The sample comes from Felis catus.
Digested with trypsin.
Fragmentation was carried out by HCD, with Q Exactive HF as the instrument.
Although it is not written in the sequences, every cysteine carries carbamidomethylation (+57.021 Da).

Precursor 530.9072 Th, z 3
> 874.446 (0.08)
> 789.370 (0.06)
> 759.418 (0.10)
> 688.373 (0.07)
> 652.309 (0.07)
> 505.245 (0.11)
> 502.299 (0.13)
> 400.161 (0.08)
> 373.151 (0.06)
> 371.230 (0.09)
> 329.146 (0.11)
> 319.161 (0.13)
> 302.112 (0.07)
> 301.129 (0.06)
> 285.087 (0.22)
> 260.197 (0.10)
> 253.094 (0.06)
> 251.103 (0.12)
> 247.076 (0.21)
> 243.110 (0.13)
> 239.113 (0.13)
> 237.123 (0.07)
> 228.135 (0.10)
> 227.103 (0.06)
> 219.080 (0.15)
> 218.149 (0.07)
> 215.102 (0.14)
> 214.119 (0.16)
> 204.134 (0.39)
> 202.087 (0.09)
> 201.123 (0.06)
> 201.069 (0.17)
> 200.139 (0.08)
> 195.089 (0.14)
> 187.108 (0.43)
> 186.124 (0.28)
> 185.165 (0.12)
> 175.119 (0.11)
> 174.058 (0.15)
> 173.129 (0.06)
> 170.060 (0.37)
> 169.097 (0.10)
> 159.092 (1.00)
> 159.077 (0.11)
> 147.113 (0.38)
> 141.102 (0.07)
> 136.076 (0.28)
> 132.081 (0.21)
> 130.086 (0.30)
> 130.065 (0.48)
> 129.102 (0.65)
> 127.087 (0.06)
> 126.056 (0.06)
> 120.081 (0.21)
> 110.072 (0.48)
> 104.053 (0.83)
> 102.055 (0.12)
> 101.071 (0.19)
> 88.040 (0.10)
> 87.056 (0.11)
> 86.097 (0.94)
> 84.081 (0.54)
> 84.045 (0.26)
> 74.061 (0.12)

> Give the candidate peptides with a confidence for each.
MDVNVQDHFWDGK
Conf.: 99%

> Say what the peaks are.
y1++ (74.06) | imm(Q-NH3) (84.05) | imm(K-NH3) (84.08) | imm(N) (87.06) | imm(D) (88.04) | imm(Q) (101.07) | imm(M) (104.05) | imm(H) (110.07) | imm(F) (120.08) | y1-H2O (129.10) | y1-NH3 (130.09) | y1 (147.11) | imm(W) (159.09) | y2-H2O (186.12) | y2-NH3 (187.11) | y2 (204.13) | a2 (219.08) | b2 (247.08) | y3 (319.16) | int. DVN (329.15) | int. DHF (400.16) | y4 (505.25) | y5 (652.31) | y6 (789.37)
Another precursor seems to contribute: WDAWNQLK/2 at m/z 530.77, with y2 (260.20) | b2 (302.11) | b3 (373.15) | y4 (502.30) | y6 (759.42) | y7 (874.45)